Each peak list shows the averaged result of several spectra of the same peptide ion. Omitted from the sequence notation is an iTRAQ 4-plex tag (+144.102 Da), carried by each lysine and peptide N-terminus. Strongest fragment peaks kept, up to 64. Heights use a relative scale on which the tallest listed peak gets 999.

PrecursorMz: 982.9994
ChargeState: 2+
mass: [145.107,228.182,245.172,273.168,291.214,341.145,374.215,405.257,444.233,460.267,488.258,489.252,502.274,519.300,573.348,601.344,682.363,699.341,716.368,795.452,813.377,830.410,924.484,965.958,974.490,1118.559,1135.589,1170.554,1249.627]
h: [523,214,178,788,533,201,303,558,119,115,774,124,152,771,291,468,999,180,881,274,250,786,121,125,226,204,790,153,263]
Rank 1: QTNLDNPNEIYNNK (99%)
Molecular formula: C78[13C]6H133N23[15N]2O29 | Monoisotopic mass: 1963.9843 Da | Residues whose order the peaks leave open: P7-N8
Matched peaks: 145.107 -> intact tag, 245.172 -> a1, 273.168 -> b1, 291.214 -> y1, 341.145 -> PNE internal, 374.215 -> b2, 405.257 -> y2, 460.267 -> a3, 488.258 -> b3, 489.252 -> b3 isotope, 502.274 -> y3-NH3, 519.300 -> y3, 573.348 -> a4, 601.344 -> b4, 682.363 -> y4, 699.341 -> b5-NH3, 716.368 -> b5, 795.452 -> y5, 813.377 -> b6-NH3, 830.410 -> b6, 924.484 -> y6, 974.490 -> prec-NH3++, 1118.559 -> y8-NH3, 1135.589 -> y8, 1170.554 -> b9, 1249.627 -> y9

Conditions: The sample was prepared from Plasmodium falciparum. Fragmentation was carried out by HCD.